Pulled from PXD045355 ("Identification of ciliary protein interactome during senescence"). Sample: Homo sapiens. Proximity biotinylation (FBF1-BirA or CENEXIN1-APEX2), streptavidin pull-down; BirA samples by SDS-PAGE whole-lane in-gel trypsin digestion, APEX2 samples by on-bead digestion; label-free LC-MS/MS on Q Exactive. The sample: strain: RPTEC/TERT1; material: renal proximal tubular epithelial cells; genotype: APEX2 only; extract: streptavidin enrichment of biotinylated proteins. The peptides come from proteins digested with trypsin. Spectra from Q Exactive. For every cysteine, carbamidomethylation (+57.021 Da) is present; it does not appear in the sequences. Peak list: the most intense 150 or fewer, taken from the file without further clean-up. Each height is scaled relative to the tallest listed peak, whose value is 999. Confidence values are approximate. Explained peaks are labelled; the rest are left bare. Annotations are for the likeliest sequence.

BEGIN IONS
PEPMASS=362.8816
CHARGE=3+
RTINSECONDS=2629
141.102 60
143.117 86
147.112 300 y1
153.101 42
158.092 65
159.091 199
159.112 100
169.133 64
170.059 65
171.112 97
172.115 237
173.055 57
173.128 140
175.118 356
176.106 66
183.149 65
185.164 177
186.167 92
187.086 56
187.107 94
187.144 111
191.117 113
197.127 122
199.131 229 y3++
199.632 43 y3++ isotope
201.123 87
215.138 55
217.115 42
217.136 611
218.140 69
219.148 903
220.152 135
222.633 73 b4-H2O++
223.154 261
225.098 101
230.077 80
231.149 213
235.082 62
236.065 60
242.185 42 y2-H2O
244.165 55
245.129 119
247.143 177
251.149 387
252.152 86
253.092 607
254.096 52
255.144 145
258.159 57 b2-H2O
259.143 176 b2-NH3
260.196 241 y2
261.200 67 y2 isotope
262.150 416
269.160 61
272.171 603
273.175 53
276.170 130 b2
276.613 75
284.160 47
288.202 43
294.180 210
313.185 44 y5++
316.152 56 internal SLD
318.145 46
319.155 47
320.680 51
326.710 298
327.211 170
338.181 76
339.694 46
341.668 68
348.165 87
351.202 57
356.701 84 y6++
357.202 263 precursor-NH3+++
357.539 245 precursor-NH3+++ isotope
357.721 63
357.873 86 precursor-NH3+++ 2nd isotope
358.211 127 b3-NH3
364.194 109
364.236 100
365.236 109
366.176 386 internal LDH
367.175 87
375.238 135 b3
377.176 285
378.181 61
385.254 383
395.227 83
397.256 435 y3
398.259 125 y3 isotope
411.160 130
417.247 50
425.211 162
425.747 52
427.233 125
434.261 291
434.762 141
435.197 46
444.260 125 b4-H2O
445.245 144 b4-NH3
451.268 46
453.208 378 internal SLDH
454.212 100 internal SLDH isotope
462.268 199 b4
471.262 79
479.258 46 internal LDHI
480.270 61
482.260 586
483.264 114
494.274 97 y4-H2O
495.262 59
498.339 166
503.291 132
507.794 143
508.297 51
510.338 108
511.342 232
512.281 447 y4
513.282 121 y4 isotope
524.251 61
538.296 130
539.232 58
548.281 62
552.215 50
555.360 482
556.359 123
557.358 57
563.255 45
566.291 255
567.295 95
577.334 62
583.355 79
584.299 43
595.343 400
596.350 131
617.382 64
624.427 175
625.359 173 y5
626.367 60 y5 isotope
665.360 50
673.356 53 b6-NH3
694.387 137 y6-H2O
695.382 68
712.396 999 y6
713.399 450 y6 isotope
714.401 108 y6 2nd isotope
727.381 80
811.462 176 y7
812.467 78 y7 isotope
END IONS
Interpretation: KFVSLDHIK [very high]
Formula: C51H83N13O13 | Monoisotopic mass: 1085.6233 Da | Error: -0.3 ppm | Explained intensity: 31% | Organism: Homo sapiens | Measured neutral mass: 1085.623 Da | Order not fixed by the main ion series: K1-F2